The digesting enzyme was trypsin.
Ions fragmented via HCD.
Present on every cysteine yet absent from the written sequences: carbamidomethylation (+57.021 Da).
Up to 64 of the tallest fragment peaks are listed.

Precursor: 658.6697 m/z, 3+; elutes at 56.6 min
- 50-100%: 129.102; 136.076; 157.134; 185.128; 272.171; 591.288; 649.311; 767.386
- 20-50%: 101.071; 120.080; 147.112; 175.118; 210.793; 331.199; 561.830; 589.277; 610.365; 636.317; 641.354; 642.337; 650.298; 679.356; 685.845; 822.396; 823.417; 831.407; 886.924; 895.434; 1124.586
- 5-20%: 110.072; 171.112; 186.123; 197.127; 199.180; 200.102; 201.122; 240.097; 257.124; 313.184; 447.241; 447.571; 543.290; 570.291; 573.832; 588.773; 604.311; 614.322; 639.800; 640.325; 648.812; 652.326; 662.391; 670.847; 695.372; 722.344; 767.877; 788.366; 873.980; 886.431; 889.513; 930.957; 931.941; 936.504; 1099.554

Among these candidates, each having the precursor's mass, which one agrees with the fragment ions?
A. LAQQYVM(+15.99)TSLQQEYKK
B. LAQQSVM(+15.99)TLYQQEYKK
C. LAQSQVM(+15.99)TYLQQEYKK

Option A.

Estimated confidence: very strong
Fragment ions: Imm-Q 101.071, y1-H2O+ 129.102, Imm-Y 136.076, y1+ 147.112, a2+ 157.134, b2+ 185.128, b3+ 313.184, b5+ 604.311, y10++ 636.317, y11++ 685.845, y5+ 695.372, y12++ 767.386, y13-H2O++ 822.396, y6+ 823.417, y13++ 831.407, y14-H2O++ 886.431, y14-NH3++ 886.924, y14++ 895.434, y15++ 930.957, y7+ 936.504, y9+ 1124.586